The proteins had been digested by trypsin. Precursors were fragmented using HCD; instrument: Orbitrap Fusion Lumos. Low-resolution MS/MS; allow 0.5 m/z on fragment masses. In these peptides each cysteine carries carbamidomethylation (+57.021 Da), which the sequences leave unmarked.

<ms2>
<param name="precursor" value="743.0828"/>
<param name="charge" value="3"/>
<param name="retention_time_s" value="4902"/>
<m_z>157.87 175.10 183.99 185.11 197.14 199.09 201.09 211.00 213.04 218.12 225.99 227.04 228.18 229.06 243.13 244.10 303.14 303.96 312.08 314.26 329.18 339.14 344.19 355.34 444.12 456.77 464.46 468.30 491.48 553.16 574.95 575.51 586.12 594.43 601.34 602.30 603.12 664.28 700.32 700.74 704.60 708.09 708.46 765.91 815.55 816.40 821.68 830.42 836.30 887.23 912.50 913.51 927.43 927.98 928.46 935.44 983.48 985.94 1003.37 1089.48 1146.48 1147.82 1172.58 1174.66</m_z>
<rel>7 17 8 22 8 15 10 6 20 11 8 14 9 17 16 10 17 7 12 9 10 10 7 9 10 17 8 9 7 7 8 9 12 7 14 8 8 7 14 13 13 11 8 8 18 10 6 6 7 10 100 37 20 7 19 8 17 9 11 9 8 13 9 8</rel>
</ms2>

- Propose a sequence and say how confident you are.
  QKLLLELDQYAPDVAELIR
Probability correct: 99%

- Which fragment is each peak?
  175.10 y1 | 201.09 y3++ | 601.34 y5 | 700.32 y6 | 815.55 y7 | 912.50 y8 | 456.77 y8++ | 983.48 y9 | 1146.48 y10 | 985.94 y17++ | 708.46 b6-NH3 | 935.44 b8-H2O | 229.06 a2 | 913.51 y8 isotope

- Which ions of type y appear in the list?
  y1, y3, y5, y6, y7, y8, y9, y10 and y17.

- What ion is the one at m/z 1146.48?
  m/z 1146.48 is y10: the last 10 residues (YAPDVAELIR), charge 1+.